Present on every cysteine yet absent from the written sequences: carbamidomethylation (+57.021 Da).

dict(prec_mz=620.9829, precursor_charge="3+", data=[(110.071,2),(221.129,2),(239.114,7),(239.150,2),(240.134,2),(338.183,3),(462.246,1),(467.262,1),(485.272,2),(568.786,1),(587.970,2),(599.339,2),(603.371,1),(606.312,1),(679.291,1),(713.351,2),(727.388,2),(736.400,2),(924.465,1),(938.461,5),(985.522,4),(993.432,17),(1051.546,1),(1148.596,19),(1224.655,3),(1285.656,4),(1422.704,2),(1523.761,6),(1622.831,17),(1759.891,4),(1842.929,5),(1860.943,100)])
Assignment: THVTHHPISDHEATLR(+10)
Confidence: 0.50
Alternatives: THVTHHPLSDHEATLR(+10), 0.50
The sequence fits with Ile and with Leu.
Measured neutral mass: 1859.927 Da
Explained peaks, assuming the first:
| m/z | ion |
|---|---|
| 599.339 | y5 |
| 736.400 | y6 +H |
| 938.461 | y8 +SD |
| 1051.546 | y9 +I |
| 1148.596 | y10 +P |
| 1285.656 | y11 +H |
| 1422.704 | y12 +H |
| 1523.761 | y13 +T |
| 1622.831 | y14 +V |
| 1759.891 | y15 +H |
| 239.114 | b2 +TH |
| 338.183 | b3 +V |
| 713.351 | b6 +THH |
| 462.246 | b8++ +PI |
| 1860.943 | prec |
| 110.071 | imm H |

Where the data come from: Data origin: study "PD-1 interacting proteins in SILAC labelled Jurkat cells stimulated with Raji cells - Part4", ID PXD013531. In terms of species, the sample is from Homo sapiens. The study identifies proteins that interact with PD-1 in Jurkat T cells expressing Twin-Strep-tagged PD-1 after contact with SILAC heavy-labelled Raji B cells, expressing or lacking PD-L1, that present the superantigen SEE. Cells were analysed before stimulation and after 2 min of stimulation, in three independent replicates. Sample conditions: strain: Jurkat T cells with heavy-labelled Raji B cells; material: PD-1-OST affinity-purified complexes from cell lysate; extract: Strep-Tactin affinity purification. The digesting enzyme was trypsin. The instrument was Orbitrap Fusion Lumos. The software merged each recognised isotope cluster into one peak at charge 1.